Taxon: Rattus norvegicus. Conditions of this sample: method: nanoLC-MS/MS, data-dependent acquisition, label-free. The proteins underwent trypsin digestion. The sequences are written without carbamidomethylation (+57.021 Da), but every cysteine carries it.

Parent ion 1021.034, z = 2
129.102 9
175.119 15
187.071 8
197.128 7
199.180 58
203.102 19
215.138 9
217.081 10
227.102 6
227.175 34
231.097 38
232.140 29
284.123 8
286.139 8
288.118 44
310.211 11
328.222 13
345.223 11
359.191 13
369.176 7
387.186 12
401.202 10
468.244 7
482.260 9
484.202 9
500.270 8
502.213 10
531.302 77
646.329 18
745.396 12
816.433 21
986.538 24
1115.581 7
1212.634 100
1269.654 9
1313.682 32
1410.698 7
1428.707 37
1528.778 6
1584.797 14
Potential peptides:
- LITEGVDTPEGLAVDWIGR (0.99)
Formula: C91H145N23O30
Calculated mass: 2040.0528 Da
Intensity explained: 90%
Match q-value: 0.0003
Interpreted peaks: 175.119 [y1], 232.140 [y2], 345.223 [y3], 531.302 [y4], 646.329 [y5], 745.396 [y6], 816.433 [y7], 986.538 [y9], 1115.581 [y10], 1212.634 [y11], 1313.682 [y12], 1428.707 [y13], 1584.797 [y15], 227.175 [b2], 328.222 [b3], 1410.698 [y13-H2O], 310.211 [b3-H2O], 199.180 [a2], 187.071 [int EG], 197.128 [int IT-H2O], 203.102 [int TE-CO], 215.138 [int IT], 217.081 [int DT], 227.102 [int PE], 231.097 [int TE], 284.123 [int PEG], 286.139 [int EGV], 288.118 [int TEG], 387.186 [int TEGV], 401.202 [int ITEG], 468.244 [int PEGLA]